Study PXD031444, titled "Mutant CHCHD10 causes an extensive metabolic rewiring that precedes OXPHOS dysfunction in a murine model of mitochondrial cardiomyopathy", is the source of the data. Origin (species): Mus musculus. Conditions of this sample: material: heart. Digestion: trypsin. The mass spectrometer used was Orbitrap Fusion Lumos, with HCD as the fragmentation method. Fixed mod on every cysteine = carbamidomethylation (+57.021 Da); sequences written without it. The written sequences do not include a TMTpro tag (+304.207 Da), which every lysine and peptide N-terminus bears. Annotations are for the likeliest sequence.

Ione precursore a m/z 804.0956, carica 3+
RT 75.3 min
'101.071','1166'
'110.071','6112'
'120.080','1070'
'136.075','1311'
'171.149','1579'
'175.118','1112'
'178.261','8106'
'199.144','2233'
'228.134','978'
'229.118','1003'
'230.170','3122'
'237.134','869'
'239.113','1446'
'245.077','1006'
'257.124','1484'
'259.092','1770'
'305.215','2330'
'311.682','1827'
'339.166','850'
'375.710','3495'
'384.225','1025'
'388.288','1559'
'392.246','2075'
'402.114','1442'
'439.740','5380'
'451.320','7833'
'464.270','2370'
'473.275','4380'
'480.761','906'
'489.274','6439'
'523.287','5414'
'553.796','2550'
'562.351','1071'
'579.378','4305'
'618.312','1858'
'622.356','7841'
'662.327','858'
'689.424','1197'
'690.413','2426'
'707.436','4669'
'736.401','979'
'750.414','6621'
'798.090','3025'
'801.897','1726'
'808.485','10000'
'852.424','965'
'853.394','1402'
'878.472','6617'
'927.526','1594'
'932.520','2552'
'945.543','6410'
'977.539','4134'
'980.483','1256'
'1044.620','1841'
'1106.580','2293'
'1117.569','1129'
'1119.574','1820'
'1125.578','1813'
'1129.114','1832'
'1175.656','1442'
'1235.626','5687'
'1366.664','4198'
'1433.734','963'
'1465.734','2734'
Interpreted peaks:
y4+: 808.485
b3+: 622.356
y1+: 451.320
b4+: 750.414
b5+: 878.472
y5+: 945.543
imm H: 110.071
b8+: 1235.626
b2+: 523.287
y3+: 707.436
y5++: 473.275
y2+: 579.378
b9+: 1366.664
b6+: 977.539
parent-H2O+++: 798.090
b10+: 1465.734
y3-NH3+: 690.413
y5-H2O++: 464.270
whole tag: 305.215
b7+: 1106.580
b1+: 392.246
y6+: 1044.620
EE internal: 259.092
b11++: 801.897
y5-H2O+: 927.526
QQ internal: 257.124
HT internal: 239.113
y7+: 1175.656
b14++: 980.483
y3-H2O+: 689.424
imm Q: 101.071
y2-NH3+: 562.351
VE internal: 229.118
VQ internal: 228.134
b12++: 852.424
y9+: 1433.734
VH internal: 237.134
Best candidate: SMVQQVEEMVHTQQK
Confidence: near certain
Could also be: nothing close
Modifications: only the fixed ones | Elemental formula: C90[13C]14H174N24[15N]4O32S2 | Calculated mass: 2409.2641 Da | Error: +0.3 ppm | Share of listed intensity explained: 67% | Bonds covered: 14 of 14 | Protein: Palmdelphin (Palmd, Q9JHU2) | Protein positions: 331-345 | Taxon: Mus musculus | Stretches of unproven order: none